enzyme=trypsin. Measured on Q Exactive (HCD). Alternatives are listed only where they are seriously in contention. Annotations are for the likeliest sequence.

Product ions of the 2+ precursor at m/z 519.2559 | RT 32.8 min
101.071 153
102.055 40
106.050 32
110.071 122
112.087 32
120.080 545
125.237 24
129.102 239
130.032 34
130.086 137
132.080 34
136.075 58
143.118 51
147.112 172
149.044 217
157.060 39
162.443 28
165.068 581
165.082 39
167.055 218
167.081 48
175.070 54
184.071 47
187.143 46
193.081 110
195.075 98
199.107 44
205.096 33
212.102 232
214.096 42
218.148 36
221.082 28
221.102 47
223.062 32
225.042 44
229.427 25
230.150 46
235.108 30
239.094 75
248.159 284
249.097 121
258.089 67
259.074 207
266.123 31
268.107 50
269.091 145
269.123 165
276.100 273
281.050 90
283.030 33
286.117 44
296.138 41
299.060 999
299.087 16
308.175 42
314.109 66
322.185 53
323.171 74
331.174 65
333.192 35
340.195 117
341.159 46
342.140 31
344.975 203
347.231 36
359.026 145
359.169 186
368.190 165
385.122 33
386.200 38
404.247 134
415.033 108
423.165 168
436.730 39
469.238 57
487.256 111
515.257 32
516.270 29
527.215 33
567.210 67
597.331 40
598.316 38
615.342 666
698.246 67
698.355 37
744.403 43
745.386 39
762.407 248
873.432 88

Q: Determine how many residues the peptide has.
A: A total of 9 residues.

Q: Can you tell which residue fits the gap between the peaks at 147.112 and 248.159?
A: Spacing 101.047 -> threonine (T), residue mass 101.048.

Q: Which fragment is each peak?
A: y1 +K at 147.11, y2 +T at 248.16, y4 +GV at 404.25, y6 +PN at 615.34, y6^2 at 308.18, y7 +F at 762.41, b2 +M[Oxidation]Q at 276.10, b3 +F at 423.17, y1-H2O at 129.10, y1-NH3 at 130.09, y2-H2O at 230.15, y6-H2O at 597.33, y6-NH3 at 598.32, y7-H2O at 744.40, y7-NH3 at 745.39, y8-NH3 at 873.43, y8-H2O^2 at 436.73, b2-CH4SO at 212.10, b2-H2O at 258.09, b2-NH3 at 259.07, b3-CH4SO at 359.17, precursor-CH4SO^2 at 487.26, internal PNG at 269.12, internal PNGV at 368.19, internal PNGVT at 469.24, imm. Q at 101.07, imm. F at 120.08

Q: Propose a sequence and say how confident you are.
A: M[Oxidation]QFPNGVTK (high)

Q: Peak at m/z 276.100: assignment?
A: Ion: b2. m/z: 276.100. Corresponds to the first 2 residues (MQ), charge 1+.